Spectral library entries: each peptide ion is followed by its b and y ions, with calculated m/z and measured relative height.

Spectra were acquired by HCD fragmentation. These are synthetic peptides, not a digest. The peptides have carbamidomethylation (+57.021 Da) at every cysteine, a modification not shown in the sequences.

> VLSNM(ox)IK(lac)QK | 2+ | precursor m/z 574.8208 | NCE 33
147.113	17	y1
213.160	47	b2
275.171	11	y2
300.192	5	b3
368.207	4	y5++
425.229	4	y6++
475.287	43	y3
525.287	4	y8++
561.270	4	b5
588.372	20	y4
735.407	21	y5
849.450	18	y6
936.482	100	y7
1049.566	11	y8

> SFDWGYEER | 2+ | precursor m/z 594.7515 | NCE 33
175.119	20	y1
235.108	35	b2
304.162	23	y2
350.135	29	b3
420.188	1	y6++
433.204	10	y3
536.214	2	b4
593.235	1	b5
596.267	16	y4
653.289	96	y5
839.368	82	y6
954.395	100	y7
1101.464	1	y8

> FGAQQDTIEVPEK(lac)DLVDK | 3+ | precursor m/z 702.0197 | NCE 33
147.113	23	y1
262.140	14	y2
361.208	6	y3
474.292	9	y4
508.269	60	y8++
532.251	6	b5
589.319	12	y5
748.326	11	b7
789.435	8	y6
918.478	13	y7
990.453	13	b9
1015.531	100	y8
1114.599	8	y9

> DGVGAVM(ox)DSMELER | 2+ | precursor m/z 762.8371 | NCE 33
173.056	17	b2
175.119	29	y1
272.124	23	b3
304.162	10	y2
329.146	17	b4
400.183	38	b5
417.246	18	y3
499.251	5	b6
513.715	6	y8++
546.288	12	y4
563.249	9	y9++
677.329	12	y5
764.361	46	y6
879.388	57	y7
1026.423	100	y8
1125.491	55	y9
1196.529	19	y10
1253.550	53	y11

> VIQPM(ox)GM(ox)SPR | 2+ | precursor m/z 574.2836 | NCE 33
175.119	4	y1
213.160	34	b2
272.172	8	y2
341.218	15	b3
355.652	7	y6++
359.204	14	y3
404.178	45	y7++
468.207	2	y8++
506.239	2	y4
563.261	17	y5
710.296	8	y6
807.349	100	y7
935.407	17	y8

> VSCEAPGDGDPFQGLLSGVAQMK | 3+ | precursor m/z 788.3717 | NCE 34
147.113	39	y1
187.108	7	b2
278.153	27	y2
406.212	16	y3
476.181	8	b4
477.249	40	y4
547.218	37	b5
576.317	10	y5
633.339	51	y6
720.371	100	y7
833.455	82	y8
908.949	11	y18++
946.539	15	y9
988.368	13	b10
1003.560	64	y10
1131.619	17	y11
1375.740	15	y13
1417.569	11	b14

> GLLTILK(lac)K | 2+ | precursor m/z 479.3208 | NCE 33
147.113	13	y1
171.113	54	b2
284.197	12	b3
347.229	86	y2
460.313	74	y3
573.397	56	y4
674.445	100	y5
787.529	48	y6

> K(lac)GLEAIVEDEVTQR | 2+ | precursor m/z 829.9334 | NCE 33
175.119	37	y1
258.145	41	b2
303.178	5	y2
371.229	62	b3
404.225	9	y3
500.271	16	b4
503.294	9	y4
571.309	15	b5
628.324	7	b11++
632.336	27	y5
684.393	6	b6
747.363	21	y6
783.461	2	b7
876.406	46	y7
975.474	100	y8
1088.558	56	y9
1159.595	68	y10
1288.638	39	y11
1401.722	11	y12
1458.743	17	y13

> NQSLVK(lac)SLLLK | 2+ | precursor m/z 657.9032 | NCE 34
147.113	43	y1
243.109	78	b2
260.197	29	y2
330.141	28	b3
373.281	17	y3
436.794	7	y7++
486.365	13	y4
573.397	26	y5
773.513	58	y6
872.582	69	y7
985.666	42	y8
1072.698	100	y9

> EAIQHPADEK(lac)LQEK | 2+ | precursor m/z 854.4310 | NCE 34
147.113	12	y1
201.087	18	b2
276.155	14	y2
314.171	8	b3
404.214	6	y3
442.230	9	b4
517.298	9	y4
565.290	11	y9++
579.289	21	b5
633.820	7	y10++
717.414	8	y5
754.391	4	y12++
781.378	3	b13++
846.457	11	y6
862.405	5	b8
961.484	5	y7
991.448	7	b9
1032.521	9	y8
1129.573	100	y9
1191.564	11	b10
1266.632	16	y10
1304.648	10	b11
1432.707	3	b12
1561.749	3	b13

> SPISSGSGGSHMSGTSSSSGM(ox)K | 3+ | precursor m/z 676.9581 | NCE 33
185.092	100	b2
298.176	43	b3
779.317	41	y17++
822.833	51	y18++
866.349	75	y19++
922.891	39	y20++
944.399	36	y10

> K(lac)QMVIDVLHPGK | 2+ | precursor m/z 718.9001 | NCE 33
147.113	30	y1
204.134	18	y2
301.187	100	y3
329.182	96	b2
394.205	4	b6++
438.246	22	y4
460.222	40	b3
551.330	19	y5
559.291	19	b4
650.398	16	y6
672.375	10	b5
765.425	18	y7
878.509	11	y8
977.578	11	y9
1108.618	10	y10
1136.613	4	b9